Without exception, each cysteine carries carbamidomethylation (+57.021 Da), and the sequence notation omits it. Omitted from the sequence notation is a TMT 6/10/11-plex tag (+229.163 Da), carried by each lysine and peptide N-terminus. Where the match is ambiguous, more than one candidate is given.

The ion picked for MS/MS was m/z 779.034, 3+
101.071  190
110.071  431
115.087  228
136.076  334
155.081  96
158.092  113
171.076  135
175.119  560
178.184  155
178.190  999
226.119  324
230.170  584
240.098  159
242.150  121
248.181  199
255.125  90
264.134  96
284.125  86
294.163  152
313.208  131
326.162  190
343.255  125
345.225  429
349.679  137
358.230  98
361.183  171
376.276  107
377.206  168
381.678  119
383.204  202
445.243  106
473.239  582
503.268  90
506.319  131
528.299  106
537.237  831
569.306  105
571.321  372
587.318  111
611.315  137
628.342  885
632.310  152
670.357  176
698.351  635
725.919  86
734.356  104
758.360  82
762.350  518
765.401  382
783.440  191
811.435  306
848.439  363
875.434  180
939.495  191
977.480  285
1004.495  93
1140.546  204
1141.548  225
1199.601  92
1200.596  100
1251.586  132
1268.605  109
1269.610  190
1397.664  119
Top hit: M(+15.99)CPQLQQYEM(+15.99)HGPEGLR (confidence 0.99)
Formula: C95[13C]4H156N27[15N]O31S3
Theoretical neutral mass: 2334.0758 Da
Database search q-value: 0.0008
Source protein: Alpha-2-macroglobulin (A2M, P01023)
Taxon: Homo sapiens
Ions assigned: 101.07: imm Q, 110.07: imm H, 136.08: imm Y, 158.09: y1-NH3, 175.12: y1, 230.17: whole tag, 284.13: internal GPE, 345.23: y3, 377.21: b1, 383.20: y7++, 473.24: b2-CH4SO, 537.24: b2, 571.32: y5, 611.32: y6-NH3, 628.34: y6, 698.35: b4-CH4SO, 734.36: a4, 762.35: b4, 765.40: y7, 811.44: b5-CH4SO, 848.44: y8-CH4SO, 875.43: b5, 939.50: b6-CH4SO, 977.48: y9-CH4SO, 1140.55: y10-CH4SO, 1141.55: y10-CH4SO isotope, 1268.61: y11-CH4SO

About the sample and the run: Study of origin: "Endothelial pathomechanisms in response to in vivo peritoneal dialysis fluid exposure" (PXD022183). Sample source (organism): Homo sapiens. Protein cleavage by trypsin. The measurements used Q Exactive as the mass spectrometer and HCD for fragmentation.